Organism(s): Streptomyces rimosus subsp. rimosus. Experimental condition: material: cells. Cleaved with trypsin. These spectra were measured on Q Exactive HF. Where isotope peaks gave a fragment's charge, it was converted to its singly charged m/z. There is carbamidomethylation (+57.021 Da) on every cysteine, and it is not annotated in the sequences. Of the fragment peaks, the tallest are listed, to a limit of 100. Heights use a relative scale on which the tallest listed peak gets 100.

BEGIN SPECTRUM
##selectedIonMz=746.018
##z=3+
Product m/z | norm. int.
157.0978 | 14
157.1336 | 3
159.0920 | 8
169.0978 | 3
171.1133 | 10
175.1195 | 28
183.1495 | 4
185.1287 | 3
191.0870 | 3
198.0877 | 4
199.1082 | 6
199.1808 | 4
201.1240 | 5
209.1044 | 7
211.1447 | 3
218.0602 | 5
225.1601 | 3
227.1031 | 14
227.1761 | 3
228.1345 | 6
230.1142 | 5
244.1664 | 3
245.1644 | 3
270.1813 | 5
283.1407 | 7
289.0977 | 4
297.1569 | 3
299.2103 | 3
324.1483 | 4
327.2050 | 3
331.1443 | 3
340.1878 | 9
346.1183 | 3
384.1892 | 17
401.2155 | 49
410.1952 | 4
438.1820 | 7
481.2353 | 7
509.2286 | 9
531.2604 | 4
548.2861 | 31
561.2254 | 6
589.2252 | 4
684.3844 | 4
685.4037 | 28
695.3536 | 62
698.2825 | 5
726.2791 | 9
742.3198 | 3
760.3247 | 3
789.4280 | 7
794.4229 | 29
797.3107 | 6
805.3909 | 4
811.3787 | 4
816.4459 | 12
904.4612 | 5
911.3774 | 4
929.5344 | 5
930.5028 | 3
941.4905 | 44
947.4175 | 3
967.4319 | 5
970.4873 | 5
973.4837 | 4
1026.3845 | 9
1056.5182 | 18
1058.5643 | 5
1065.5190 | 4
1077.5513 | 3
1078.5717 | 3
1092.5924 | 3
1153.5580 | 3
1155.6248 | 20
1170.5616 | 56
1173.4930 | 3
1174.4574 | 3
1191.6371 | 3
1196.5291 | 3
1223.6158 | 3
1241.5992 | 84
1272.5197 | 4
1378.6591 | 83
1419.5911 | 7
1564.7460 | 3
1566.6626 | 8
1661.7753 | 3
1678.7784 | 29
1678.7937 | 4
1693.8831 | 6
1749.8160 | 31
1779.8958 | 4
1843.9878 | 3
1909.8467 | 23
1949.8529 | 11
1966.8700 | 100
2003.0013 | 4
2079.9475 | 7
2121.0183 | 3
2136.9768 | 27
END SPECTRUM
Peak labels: {"157.10": "b2", "159.09": "immonium W", "171.11": "internal GI", "175.12": "y1", "199.11": "internal PE-CO", "209.10": "internal HA", "218.06": "internal GC", "227.10": "internal PE", "228.13": "internal GIG", "270.18": "b3", "289.10": "internal GCA", "299.21": "a4", "324.15": "internal WH", "327.21": "b4", "331.14": "internal IGC", "346.12": "internal GCAG", "384.19": "y3-NH3", "401.22": "y3", "509.23": "internal WHAN", "531.26": "y4-NH3", "548.29": "y4", "695.35": "y5", "794.42": "y6", "811.38": "y13^2", "941.49": "y7", "1056.52": "y8", "1170.56": "y9", "1241.60": "y10", "1378.66": "y11", "1564.75": "y12", "1678.78": "y14", "1749.82": "y15", "1909.85": "y16", "1949.85": "y17-NH3", "1966.87": "y17", "2079.95": "y18", "2136.98": "y19"}
Putative peptide: VGIGCAGGWHANDFVFFPER
Confidence: 0.99
Alternatives: nothing close
Molecular formula: C103H142N28O27S | Calculated mass: 2235.0320 Da | Explained intensity: 72% | Bonds covered: 18 of 19 | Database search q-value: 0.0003 | Species: Streptomyces rimosus | Residues the ladder does not order: P18-E19